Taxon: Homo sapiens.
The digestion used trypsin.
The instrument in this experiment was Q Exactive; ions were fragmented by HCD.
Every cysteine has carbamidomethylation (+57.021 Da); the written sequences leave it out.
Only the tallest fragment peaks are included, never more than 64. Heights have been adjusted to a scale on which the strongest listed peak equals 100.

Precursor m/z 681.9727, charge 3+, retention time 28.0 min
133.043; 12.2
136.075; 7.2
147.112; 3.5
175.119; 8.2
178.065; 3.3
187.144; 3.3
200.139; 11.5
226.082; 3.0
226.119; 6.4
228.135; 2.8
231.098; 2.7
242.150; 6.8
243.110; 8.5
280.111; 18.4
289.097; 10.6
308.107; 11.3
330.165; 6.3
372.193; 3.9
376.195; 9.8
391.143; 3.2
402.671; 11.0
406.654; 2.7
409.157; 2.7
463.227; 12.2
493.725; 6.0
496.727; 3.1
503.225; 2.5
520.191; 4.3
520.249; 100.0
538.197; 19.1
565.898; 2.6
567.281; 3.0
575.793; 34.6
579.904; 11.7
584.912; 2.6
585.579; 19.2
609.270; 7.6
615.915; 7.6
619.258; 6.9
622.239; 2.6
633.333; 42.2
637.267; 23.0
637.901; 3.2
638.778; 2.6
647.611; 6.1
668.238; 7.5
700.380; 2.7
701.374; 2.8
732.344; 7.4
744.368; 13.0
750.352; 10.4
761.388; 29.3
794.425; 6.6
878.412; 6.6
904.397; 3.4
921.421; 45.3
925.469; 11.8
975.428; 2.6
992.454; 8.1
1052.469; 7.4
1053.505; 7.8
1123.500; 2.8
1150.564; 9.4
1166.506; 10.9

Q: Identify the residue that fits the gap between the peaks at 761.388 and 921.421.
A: Gap: 160.033 | Match: cysteine (C) with carbamidomethylation | Residue mass: 160.031

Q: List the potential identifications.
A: {"CFTEVLQNMCQIGSSNR": "99%"}

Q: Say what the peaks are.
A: y5 (520.249), y8 (921.421), y6 (633.333), y7 (761.388), b5 (637.267), b4 (538.197), a2 (280.111), y7-NH3 (744.368), y4 (463.227), a1 (133.043), b2 (308.107), y10 (1166.506), int(CQ) (289.097), b6 (750.352), y3 (376.195), int(QN) (243.110), y1 (175.119), b8 (992.454), a5 (609.270), y9 (1052.469), b6-H2O (732.344), b5-H2O (619.258), int(LQ) (242.150), b7 (878.412), int(TEV) (330.165), b4-H2O (520.191), y7-H2O++ (372.193), y8-NH3 (904.397), b3-H2O (391.143), b9 (1123.500), b3 (409.157), int(TE) (231.098), b8-NH3 (975.428), y11-H2O++ (638.778), y5-NH3 (503.225)

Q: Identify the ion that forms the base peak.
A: The ion y5 gives the peak at m/z 520.249; it corresponds to the last 5 residues (GSSNR), charge 1+.

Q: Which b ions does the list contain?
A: b2, b3, b4, b5, b6, b7, b8 and b9.

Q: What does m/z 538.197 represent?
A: Identity of m/z 538.197: b4 - the first 4 residues (CFTE), charge 1+.